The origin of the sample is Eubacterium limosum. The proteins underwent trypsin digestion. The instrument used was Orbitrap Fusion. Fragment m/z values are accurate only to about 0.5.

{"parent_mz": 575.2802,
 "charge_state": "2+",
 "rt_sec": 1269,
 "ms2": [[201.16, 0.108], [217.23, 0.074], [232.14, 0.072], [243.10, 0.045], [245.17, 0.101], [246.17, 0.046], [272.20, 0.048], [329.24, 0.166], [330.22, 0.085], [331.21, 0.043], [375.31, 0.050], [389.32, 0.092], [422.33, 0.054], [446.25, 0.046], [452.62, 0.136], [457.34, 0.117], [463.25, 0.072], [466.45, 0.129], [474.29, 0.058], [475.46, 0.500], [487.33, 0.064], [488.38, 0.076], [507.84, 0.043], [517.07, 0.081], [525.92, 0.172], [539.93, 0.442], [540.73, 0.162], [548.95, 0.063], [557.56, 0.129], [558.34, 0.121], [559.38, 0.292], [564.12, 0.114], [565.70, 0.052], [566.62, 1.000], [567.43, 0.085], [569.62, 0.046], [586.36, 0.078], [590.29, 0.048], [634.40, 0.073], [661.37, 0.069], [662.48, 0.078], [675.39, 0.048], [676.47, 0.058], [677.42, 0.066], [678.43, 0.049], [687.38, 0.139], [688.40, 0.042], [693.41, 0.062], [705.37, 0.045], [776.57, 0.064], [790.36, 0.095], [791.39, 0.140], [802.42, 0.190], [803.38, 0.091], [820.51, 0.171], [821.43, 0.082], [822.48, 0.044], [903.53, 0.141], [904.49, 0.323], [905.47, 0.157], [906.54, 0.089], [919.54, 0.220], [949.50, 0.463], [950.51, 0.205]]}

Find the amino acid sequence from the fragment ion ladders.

Precursor neutral mass is 1148.546 Da (m/z 575.2802, charge state 2+).

y ions in order from the C-terminus, measured from water plus a proton (19.018):
y2 272.20: +253.18 = maybe P + R; order not shown
y3 329.24: +57.04 = G
y4 457.34: +128.10 = K/Q
y5 586.36: +129.02 = E
y6 687.38: +101.02 = T
y7 802.42: +115.04 = D
y8 949.50: +147.08 = F
From the final y ion to the full peptide (MH+): 200.05 = maybe A + E, or L/I + S, or T + V; order not shown

b ladder from the N-terminus, baseline proton = 1.007:
b2 201.16: +200.15 = maybe A + E, or L/I + S, or T + V; order not shown
b4 463.25: +262.09 = maybe D + F, or D + M(+15.99), or M + M, or V + Y; order not shown
b6 693.41: +230.16 = maybe D + D, or E + T, or M + V; order not shown
b7 821.43: +128.02 = K/Q
Final b -> MH+ less water: 310.11 = maybe F + Y, or M(+15.99) + Y; order not shown

Reading, N- to C-terminus: <200.15>FDTE(K/Q)G<253.18> (unresolved stretches are given as masses).

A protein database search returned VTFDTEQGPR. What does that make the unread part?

200.15: VT, 200.116 by calculation
253.18: PR, 253.154 by calculation
Total: 1148.546 Da calculated, 1148.546 Da from the precursor.

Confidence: very high
Peak assignments:
201.16 b2
272.20 y2
329.24 y3
446.25 b4-NH3
457.34 y4
463.25 b4
466.45 y8-H2O 2+
475.46 y8 2+
525.92 y9 2+
566.62 p-H2O 2+
586.36 y5
675.39 b6-H2O
687.38 y6
688.40 y6 13C
693.41 b6
802.42 y7
821.43 b7
822.48 b7 13C
949.50 y8
950.51 y8 13C